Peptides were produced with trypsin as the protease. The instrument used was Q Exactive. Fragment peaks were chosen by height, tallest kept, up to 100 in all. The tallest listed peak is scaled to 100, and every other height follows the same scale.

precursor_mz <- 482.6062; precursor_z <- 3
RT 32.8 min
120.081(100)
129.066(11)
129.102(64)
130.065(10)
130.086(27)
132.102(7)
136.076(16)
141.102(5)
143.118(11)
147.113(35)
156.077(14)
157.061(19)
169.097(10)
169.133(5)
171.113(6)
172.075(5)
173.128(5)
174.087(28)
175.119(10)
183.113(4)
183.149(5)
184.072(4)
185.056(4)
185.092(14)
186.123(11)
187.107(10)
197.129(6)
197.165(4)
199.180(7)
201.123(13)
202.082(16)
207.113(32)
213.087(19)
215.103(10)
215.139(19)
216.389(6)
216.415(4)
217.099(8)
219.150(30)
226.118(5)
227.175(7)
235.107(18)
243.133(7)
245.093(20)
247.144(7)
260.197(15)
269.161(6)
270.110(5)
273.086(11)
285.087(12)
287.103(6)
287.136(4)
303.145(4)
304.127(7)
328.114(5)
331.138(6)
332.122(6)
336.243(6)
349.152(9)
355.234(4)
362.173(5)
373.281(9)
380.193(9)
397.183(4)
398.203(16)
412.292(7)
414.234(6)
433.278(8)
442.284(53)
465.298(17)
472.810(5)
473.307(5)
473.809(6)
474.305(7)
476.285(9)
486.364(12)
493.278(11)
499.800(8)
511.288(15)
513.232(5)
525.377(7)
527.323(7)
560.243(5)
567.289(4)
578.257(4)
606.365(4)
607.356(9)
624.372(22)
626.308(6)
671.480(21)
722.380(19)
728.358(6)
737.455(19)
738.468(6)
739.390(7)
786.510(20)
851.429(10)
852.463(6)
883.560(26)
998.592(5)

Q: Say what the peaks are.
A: y_1 +K (147.113), y_2 +I (260.197), y_3 +L (373.281), y_4 +I (486.364), y_6 +GK (671.480), y_6^2 (336.243), y_7 +D (786.510), y_8 +P (883.560), y_8^2 (442.284), y_9 +D (998.592), y_9^2 (499.800), b_2 +NS (202.082), b_3 +F (349.152), y_1-H2O (129.102), y_1-NH3 (130.086), y_8-H2O^2 (433.278), b_2-H2O (184.072), b_2-NH3 (185.056), b_3-H2O (331.138), b_3-NH3 (332.122), a_2 (174.087), int. PDG (270.110), int. DPD (328.114), int. FVD (362.173), int. PDGK (398.203), int. GKIL (412.292), int. DGKI (414.234), int. PDGKI (511.288), int. PDGKIL (624.372), immonium F (120.081)

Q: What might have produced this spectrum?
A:
- NSFVDPDGKILIK [99%]

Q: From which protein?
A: Beta-Ala-His dipeptidase (AA0117_g7085, A0A177DVY3, Alternaria alternata), residues 247 to 259.

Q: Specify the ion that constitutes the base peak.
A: The peak at m/z 120.081 comes from immonium F, that is, the immonium ion of phenylalanine.

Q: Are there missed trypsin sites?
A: 1 found, after K9.